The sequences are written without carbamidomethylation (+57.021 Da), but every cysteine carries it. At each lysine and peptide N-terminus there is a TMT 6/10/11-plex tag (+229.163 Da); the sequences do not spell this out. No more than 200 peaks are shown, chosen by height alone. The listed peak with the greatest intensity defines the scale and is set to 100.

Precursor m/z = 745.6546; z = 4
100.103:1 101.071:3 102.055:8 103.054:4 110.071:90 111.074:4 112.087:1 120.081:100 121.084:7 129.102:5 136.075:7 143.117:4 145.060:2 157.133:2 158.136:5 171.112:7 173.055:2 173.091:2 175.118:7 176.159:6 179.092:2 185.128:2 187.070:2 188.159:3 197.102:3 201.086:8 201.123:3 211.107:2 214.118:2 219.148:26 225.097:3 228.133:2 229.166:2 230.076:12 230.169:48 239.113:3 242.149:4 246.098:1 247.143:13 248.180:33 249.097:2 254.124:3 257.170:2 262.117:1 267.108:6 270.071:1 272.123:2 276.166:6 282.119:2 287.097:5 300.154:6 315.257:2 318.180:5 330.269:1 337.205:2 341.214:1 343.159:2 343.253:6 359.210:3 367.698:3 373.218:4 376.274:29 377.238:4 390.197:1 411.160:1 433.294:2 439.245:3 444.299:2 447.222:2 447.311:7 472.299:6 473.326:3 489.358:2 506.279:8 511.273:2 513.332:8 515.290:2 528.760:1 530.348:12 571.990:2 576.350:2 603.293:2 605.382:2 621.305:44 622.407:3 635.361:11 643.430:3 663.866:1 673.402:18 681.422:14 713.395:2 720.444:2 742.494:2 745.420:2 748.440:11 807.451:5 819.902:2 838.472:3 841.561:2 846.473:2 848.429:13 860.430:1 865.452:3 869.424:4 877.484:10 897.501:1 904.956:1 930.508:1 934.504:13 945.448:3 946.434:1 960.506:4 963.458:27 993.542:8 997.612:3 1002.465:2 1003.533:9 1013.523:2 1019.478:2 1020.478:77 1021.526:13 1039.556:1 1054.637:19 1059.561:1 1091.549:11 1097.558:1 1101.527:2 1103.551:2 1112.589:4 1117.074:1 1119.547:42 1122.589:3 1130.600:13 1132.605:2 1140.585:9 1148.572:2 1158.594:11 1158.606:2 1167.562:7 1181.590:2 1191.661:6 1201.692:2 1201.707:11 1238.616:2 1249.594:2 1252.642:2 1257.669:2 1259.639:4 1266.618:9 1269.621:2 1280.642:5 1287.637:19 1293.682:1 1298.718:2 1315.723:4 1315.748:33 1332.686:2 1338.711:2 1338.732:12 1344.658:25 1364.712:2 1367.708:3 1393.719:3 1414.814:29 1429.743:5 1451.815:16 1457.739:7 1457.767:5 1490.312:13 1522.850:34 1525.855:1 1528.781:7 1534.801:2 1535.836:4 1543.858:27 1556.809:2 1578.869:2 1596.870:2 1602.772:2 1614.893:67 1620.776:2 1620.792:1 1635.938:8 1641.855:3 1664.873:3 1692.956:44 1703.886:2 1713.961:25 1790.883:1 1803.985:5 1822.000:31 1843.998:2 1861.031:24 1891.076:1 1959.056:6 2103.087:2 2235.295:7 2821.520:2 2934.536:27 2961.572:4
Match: LEYLEGSHEGIALFTFNRPEAK 0.99
Modified residues: only the fixed ones
Chemical formula: C131[13C]8H213N31[15N]2O39
Calculated monoisotopic mass: 2978.5908 Da
Precursor error: -0.5 ppm
Explained intensity: 41%
Bond coverage: 18 of 21
From protein: Uncharacterized protein (NEMVEDRAFT_v1g230812, A7SS28)
Protein positions: 50-71
Species: Nematostella vectensis
Observed mass: 2978.589 Da
Labelled peaks: 376.274 (y1 +K) | 447.311 (y2 +A) | 576.350 (y3 +E) | 673.402 (y4 +P) | 337.205 (y4^2) | 1191.661 (y8) | 1338.732 (y9 +F) | 1451.815 (y10 +L) | 1522.850 (y11 +A) | 1635.938 (y12 +I) | 1692.956 (y13 +G) | 1822.000 (y14 +E) | 1959.056 (y15 +H) | 343.253 (b1 +L) | 472.299 (b2 +E) | 635.361 (b3 +Y) | 748.440 (b4 +L) | 877.484 (b5 +E) | 934.504 (b6 +G) | 1158.594 (b8 +SH) | 1287.637 (b9 +E) | 1344.658 (b10 +G) | 1457.739 (b11 +I) | 1528.781 (b12 +A) | 1641.855 (b13 +L) | 838.472 (y13-NH3^2) | 1803.985 (y14-H2O) | 1003.533 (b7-H2O) | 1140.585 (b8-H2O) | 1269.621 (b9-H2O) | 315.257 (a1) | 444.299 (a2) | 720.444 (a4) | 1130.600 (a8) | 1259.639 (a9) | 1429.743 (a11) | 242.149 (internal-GIA) | 282.119 (internal-GSH) | 300.154 (internal-LEG) | 411.160 (internal-EGSH) | 102.055 (immonium E) | 110.071 (immonium H) | 112.087 (immonium R-NH3) | 120.081 (immonium F) | 136.075 (immonium Y) | 230.169 (tag ion) | 111.074 (immonium H M+1) | 121.084 (immonium F M+1)

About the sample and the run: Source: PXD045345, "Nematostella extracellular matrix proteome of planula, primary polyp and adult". Biological source: Nematostella vectensis. The study defines the extracellular matrix proteome (matrisome) of the sea anemone Nematostella vectensis and how it changes across life stages. Decellularized mesoglea from planula larvae (3 dpf), primary polyps (10 dpf) and adults was analysed in biological triplicates by TMT9plex quantitative proteomics with high pH fractionation. The sample: material: decellularized mesoglea (extracellular matrix). Digest: trypsin. Instrument for these spectra: Q Exactive.